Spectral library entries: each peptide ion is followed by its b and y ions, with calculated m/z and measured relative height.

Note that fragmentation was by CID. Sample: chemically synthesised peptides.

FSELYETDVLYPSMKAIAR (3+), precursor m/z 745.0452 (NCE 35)
235.1077=2 b2
364.1503=6 b3
430.2773=1 y4
437.2524=8 y8^2
477.2344=7 b4
518.7841=13 y9^2
558.3722=1 y5
575.3260=4 y10^2
624.8603=4 y11^2
640.2977=4 b5
682.3738=5 y12^2
732.8976=13 y13^2
769.3403=2 b6
797.4189=47 y14^2
870.3880=5 b7
873.4975=6 y8
878.9506=100 y15^2
935.4926=38 y16^2
1000.0139=38 y17^2
1036.5608=2 y9
1043.5299=14 y18^2
1084.4833=1 b9
1197.5674=2 b10
1360.6307=1 b11

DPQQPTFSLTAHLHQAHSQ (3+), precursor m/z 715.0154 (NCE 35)
341.1456=2 b3
354.1646=1 y6^2
469.2041=11 b4
565.2785=1 y10^2
570.2631=1 y5
662.3200=1 b12^2
665.3365=2 y12^2
707.3220=2 y6
787.3915=1 b14^2
789.3946=2 y14^2
820.4060=2 y7
837.9210=100 y15^2
901.9503=14 y16^2
955.4688=3 b17^2
957.4650=8 y8
965.9796=4 y17^2
998.9849=4 b18^2

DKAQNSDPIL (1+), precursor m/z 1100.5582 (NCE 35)
443.2249=2 b4
557.2678=3 b5
644.2998=7 b6
759.3268=100 b7
786.3992=3 y7
857.4363=4 y8
969.4636=37 b9
985.5313=12 y9

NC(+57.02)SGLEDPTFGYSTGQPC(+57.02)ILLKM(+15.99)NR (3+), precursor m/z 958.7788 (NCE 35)
275.0808=2 b2
362.1129=2 b3
419.1343=1 b4
436.1973=2 y3
532.2184=5 b5
564.2922=2 y4
580.8176=6 y9^2
644.8469=2 y10^2
661.2610=4 b6
673.3576=3 y11^2
677.3763=2 y5
723.8814=3 y12^2
767.3975=10 y13^2
776.2880=13 b7
790.4604=2 y6
848.9291=3 y14^2
873.3407=2 b8
877.4398=22 y15^2
903.5444=2 y7
950.9741=3 y16^2
974.3884=2 b9
1001.4979=3 y17^2
1050.0243=100 y18^2
1107.5377=66 y19^2
1121.4568=2 b10
1160.6278=6 y9
1172.0591=60 y20^2
1228.6011=18 y21^2
1257.1118=56 y22^2
1300.6278=78 y23^2
1341.5416=2 b12
1345.7079=1 y11
1428.5736=1 b13
1714.7013=2 b16

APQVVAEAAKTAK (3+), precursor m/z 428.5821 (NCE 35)
169.0972=8 b2
295.1870=14 y6^2
297.1557=5 b3
359.7083=3 y7^2
395.2269=16 y8^2
396.2242=8 b4
444.7611=32 y9^2
494.2953=35 y10^2
495.2926=24 b5
518.3297=3 y5
558.3246=100 y11^2
566.3297=3 b6
589.3668=5 y6
606.8510=30 y12^2
695.3723=3 b7
789.4465=3 y8

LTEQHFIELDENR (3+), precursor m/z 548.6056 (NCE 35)
215.1390=10 b2
267.1194=1 y4^2
289.1619=10 y2
323.6614=7 y5^2
378.6874=3 b6^2
388.1827=3 y6^2
418.2045=16 y3
435.2294=18 b7^2
444.7247=3 y7^2
499.7507=35 b8^2
518.2589=2 y8^2
533.2314=50 y4
556.2928=4 b9^2
586.7884=8 y9^2
609.2991=4 b5
613.8062=15 b10^2
646.3155=35 y5
650.8177=8 y10^2
678.3275=5 b11^2
715.3389=100 y11^2
735.3490=1 b12^2
756.3675=12 b6
765.8628=31 y12^2
775.3581=43 y6
869.4516=12 b7
888.4421=5 y7
998.4942=12 b8
1035.5105=2 y8

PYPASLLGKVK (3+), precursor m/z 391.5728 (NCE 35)
261.1234=12 b2
272.6945=9 y5^2
329.2365=2 y6^2
372.7525=4 y7^2
374.2762=2 y3
431.2976=27 y4
456.7975=100 y9^2
513.8027=1 b10^2
516.2453=6 b5
538.3292=5 y10^2
544.3817=13 y5
629.3293=14 b6
744.4978=2 y7

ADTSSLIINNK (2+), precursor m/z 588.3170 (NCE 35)
187.0713=3 b2
261.1557=9 y2
288.1190=8 b3
357.7291=12 y6^2
375.1510=77 b4
462.1831=10 b5
488.2827=100 y4
495.2849=30 y9^2
552.7984=2 y10^2
575.2672=37 b6
601.3668=72 y5
688.3512=67 b7
714.4509=33 y6
801.4828=83 y7
888.5149=14 y8
915.4782=10 b9
989.5626=10 y9
1029.5211=5 b10

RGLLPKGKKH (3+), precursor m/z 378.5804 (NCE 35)
156.0768=31 y1
235.1477=4 y4^2
269.1790=5 b5^2
284.1717=1 y2
299.1952=3 y5^2
327.2139=6 b3
333.2265=6 b6^2
347.7216=8 y6^2
361.7372=2 b7^2
412.2667=4 y3
425.7847=34 b8^2
440.2980=22 b4
469.2881=11 y4
489.3164=3 y9^2
489.8322=100 b9^2
537.3508=3 b5
597.3831=2 y5
665.4457=6 b6
694.4359=2 y6
722.4672=2 b7
850.5621=3 b8

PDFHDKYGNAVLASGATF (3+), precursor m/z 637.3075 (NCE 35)
249.1108=1 b4^2
267.1339=6 y2
482.2245=2 y5
497.2143=1 b4
537.7356=2 b9^2
553.2617=4 y6
573.2542=10 b10^2
612.2413=3 b5
622.7884=10 b11^2
649.8406=1 y13^2
666.3457=1 y7
679.3304=6 b12^2
707.3541=2 y14^2
714.8489=6 b13^2
758.3650=7 b14^2
765.4141=1 y8
775.8835=2 y15^2
786.8757=9 b15^2
822.3943=65 b16^2
849.4177=1 y16^2
872.9181=100 b17^2

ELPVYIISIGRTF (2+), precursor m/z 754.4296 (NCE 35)
243.1339=3 b2
267.1339=16 y2
397.2320=4 y7^2
423.2350=33 y3
439.2551=3 b4
480.2565=62 y4
535.3057=2 y9^2
584.8398=5 y10^2
593.3406=21 y5
602.3184=8 b5
621.3663=42 b11^2
633.3663=100 y11^2
671.8901=67 b12^2
680.3726=66 y6
689.9083=2 y12^2
715.4025=24 b6
793.4567=36 y7
828.4866=35 b7
906.5407=16 y8
915.5186=14 b8
1028.6027=12 b9
1069.6040=19 y9
1085.6241=26 b10
1168.6725=1 y10
1241.7252=49 b11
1265.7252=15 y11
1342.7729=3 b12

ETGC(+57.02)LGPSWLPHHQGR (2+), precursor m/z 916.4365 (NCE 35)
360.1990=7 y3
497.2579=11 y4
515.7701=2 y8^2
559.2861=2 y9^2
561.2337=1 b5
607.8125=5 y10^2
618.2552=2 b6
634.3168=4 y5
636.3232=7 y11^2
668.3112=2 b12^2
692.8653=5 y12^2
715.3079=2 b7
731.3696=100 y6
772.8806=5 y13^2
801.3914=11 y14^2
802.3400=3 b8
829.3806=2 b15^2
844.4537=22 y7
851.9152=9 y15^2
988.4193=3 b9
1030.5330=6 y8
1101.5034=11 b10
1117.5649=3 y9
1214.6178=19 y10
1271.6392=24 y11
1335.6150=5 b12
1384.7233=2 y12
1472.6740=9 b13
1600.7325=6 b14
1657.7540=2 b15

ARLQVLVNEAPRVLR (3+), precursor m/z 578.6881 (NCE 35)
175.1190=8 y1
194.1394=1 y3^2
228.1455=5 b2
272.1899=2 y4^2
288.2030=3 y2
320.7163=7 y5^2
341.2296=7 b3
356.2348=100 y6^2
387.2714=6 y3
390.7581=2 b7^2
420.7561=3 y7^2
447.7796=3 b8^2
469.2881=13 b4
477.7776=8 y8^2
512.3009=14 b9^2
527.3118=20 y9^2
543.3726=4 y4
547.8195=3 b10^2
568.3566=20 b5
583.8538=11 y10^2
633.3881=21 y11^2
640.4253=8 y5
674.3964=15 b12^2
681.4406=31 b6
697.4174=18 y12^2
711.4624=5 y6
723.9306=11 b13^2
753.9594=89 y13^2
780.5090=78 b7
840.5050=3 y7
894.5519=12 b8
954.5479=3 y8
1023.5945=40 b9
1094.6317=4 b10

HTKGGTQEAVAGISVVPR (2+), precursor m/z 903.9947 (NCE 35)
272.1717=6 y2
367.2088=4 b3
371.2401=6 y3
470.3085=4 y4
481.2518=4 b5
505.2567=16 b10^2
557.3406=28 y5
582.2994=4 b6
663.8724=2 y13^2
670.4246=6 y6
710.3580=6 b7
718.8782=16 b15^2
727.4461=22 y7
768.4125=2 b16^2
784.9414=100 y16^2
798.4832=48 y8
816.9388=2 b17^2
835.4652=56 y17^2
839.4006=96 b8
897.5516=12 y9
968.5887=26 y10
1009.5061=14 b10
1080.5432=16 b11
1097.6313=14 y11
1137.5647=2 b12
1225.6899=10 y12
1250.6488=22 b13
1326.7375=6 y13
1337.6808=4 b14
1383.7590=10 y14
1436.7493=12 b15
1440.7805=52 y15
1535.8176=20 b16
1568.8755=16 y16
1632.8704=2 b17
1669.9232=2 y17